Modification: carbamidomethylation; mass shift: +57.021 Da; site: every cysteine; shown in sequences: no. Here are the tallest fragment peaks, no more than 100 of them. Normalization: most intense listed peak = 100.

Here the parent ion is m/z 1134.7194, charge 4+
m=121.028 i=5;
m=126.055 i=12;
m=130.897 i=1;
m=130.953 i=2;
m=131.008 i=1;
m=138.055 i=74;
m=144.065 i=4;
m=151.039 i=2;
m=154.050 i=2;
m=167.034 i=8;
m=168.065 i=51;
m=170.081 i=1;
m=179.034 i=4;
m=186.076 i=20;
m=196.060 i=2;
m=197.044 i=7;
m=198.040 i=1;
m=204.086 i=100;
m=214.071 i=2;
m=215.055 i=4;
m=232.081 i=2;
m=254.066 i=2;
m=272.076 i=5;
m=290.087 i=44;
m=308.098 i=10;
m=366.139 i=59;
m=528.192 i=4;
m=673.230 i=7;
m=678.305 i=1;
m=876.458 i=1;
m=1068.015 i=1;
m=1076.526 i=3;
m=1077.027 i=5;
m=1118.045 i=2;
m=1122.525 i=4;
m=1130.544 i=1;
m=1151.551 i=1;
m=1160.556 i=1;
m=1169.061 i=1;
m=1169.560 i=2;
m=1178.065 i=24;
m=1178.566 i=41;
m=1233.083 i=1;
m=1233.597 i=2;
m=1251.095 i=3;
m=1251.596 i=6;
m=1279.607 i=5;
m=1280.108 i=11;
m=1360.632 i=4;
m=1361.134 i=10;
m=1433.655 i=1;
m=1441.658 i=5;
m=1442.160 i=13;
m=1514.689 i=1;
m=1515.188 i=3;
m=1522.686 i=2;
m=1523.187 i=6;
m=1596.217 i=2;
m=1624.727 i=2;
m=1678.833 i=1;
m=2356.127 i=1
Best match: unassigned
Neutral mass: 4534.848 Da

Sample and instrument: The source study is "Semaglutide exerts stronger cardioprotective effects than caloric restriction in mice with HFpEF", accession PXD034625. Sample from Mus musculus. Recorded for this sample: material: blood plasma. enzyme=trypsin. MS2 fragmentation method: HCD.